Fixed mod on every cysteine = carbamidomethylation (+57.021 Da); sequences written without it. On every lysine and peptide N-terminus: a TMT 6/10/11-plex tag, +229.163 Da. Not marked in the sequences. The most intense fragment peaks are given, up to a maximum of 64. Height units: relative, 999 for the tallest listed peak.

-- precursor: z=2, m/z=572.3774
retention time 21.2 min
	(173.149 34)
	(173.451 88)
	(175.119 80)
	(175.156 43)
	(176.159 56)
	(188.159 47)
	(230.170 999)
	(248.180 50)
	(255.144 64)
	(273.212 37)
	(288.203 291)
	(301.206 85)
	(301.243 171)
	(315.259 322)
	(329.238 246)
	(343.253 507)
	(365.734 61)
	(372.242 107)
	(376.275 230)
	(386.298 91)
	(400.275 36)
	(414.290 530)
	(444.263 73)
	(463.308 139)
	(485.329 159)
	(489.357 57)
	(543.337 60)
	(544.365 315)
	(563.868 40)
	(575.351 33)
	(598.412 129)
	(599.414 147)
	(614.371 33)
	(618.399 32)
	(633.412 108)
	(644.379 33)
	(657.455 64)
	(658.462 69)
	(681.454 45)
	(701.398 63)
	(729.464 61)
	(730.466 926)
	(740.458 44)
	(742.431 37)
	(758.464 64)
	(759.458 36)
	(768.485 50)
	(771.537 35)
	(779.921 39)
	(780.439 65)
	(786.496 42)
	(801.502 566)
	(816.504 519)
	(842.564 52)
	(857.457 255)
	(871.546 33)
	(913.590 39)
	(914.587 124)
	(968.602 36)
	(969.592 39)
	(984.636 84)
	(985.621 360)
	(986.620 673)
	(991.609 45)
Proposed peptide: IAPGLSK, 95%
Mods: only the fixed ones
Backbone bonds with an ion: 5 of 6
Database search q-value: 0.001
Observed mass: 1142.740 Da
Stretches of unproven order: G4-L5
Matched peaks:
230.170  whole tag
730.466  y5
801.502  y6
414.290  b2
343.253  b1
315.259  a1
376.275  y1
463.308  y2
633.412  y4
386.298  a2
365.734  y5 2+
768.485  b6
681.454  b5
563.868  precursor-NH3 2+

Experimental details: In terms of species, the sample is from Arabidopsis thaliana. Sample details: material: seedling. The proteins underwent trypsin digestion. Acquisition: HCD on Q Exactive.